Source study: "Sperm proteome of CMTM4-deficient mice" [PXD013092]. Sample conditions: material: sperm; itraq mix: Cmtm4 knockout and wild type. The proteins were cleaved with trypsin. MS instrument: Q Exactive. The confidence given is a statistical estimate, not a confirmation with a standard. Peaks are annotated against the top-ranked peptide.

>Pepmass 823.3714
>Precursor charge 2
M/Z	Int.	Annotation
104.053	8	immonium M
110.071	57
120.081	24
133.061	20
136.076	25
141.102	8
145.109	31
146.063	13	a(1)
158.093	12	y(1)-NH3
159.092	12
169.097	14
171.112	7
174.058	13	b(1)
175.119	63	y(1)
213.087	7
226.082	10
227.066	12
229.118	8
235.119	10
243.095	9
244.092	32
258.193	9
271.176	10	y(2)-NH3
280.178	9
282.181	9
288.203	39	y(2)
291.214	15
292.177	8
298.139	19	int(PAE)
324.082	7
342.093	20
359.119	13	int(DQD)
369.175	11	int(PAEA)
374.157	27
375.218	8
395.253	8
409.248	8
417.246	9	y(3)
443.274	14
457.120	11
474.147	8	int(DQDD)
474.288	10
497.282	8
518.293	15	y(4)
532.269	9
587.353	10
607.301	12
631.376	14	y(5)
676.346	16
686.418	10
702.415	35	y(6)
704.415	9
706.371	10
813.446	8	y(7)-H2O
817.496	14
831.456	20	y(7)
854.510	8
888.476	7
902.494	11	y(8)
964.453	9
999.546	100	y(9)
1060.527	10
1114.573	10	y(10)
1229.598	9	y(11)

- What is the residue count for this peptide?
  The peptide has 14 residues.

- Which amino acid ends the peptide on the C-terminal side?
  Arginine (R).

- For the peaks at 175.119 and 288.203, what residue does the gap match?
  It works out to 113.084, which fits leucine or isoleucine (L/I) (residue mass 113.084).

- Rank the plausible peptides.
  [+42.0106]-MDQDDPAEALTELR
Reliability: 0.99

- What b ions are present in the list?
  b1.